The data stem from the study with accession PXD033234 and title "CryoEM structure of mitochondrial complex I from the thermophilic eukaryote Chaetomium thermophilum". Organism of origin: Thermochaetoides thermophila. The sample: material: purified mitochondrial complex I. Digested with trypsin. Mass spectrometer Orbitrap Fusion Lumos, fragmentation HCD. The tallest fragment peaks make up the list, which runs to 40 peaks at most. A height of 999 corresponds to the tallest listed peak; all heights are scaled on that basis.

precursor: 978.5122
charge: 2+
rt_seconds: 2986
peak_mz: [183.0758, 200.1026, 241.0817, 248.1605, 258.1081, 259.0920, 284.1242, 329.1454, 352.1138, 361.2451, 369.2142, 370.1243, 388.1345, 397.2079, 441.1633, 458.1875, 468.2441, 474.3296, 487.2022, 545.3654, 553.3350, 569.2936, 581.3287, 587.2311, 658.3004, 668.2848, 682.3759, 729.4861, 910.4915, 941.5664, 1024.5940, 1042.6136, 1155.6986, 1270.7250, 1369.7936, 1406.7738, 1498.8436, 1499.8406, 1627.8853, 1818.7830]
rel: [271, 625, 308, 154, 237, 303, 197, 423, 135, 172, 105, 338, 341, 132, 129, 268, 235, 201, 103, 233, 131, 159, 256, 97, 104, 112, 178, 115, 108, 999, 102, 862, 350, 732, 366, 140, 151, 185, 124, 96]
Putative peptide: AQEEEVDLTPDALALLTK
Confidence in the match: almost certain
Modifications: none; Molecular formula: C85H142N20O32; Monoisotopic mass: 1955.0099 Da; Intensity explained: 89%; Neutral mass: 1955.010 Da; Stretches of unproven order: A1-Q2, P10-D11, A12-L13, T17-K18
Peak assignments: 183.0758 b2-NH3, 200.1026 b2, 241.0817 internal EE-H2O, 248.1605 y2, 258.1081 internal QE, 259.0920 internal EE, 284.1242 internal PDA, 329.1454 b3, 361.2451 y3, 370.1243 internal EEE-H2O, 388.1345 internal EEE, 397.2079 internal PDAL, 441.1633 b4-NH3, 458.1875 b4, 468.2441 internal PDALA, 474.3296 y4, 487.2022 internal EEEV, 545.3654 y5, 581.3287 internal PDALAL, 587.2311 b5, 668.2848 b6-H2O, 729.4861 y7, 941.5664 y9, 1024.5940 y10-H2O, 1042.6136 y10, 1155.6986 y11, 1270.7250 y12, 1369.7936 y13, 1498.8436 y14, 1499.8406 y14 isotope, 1627.8853 y15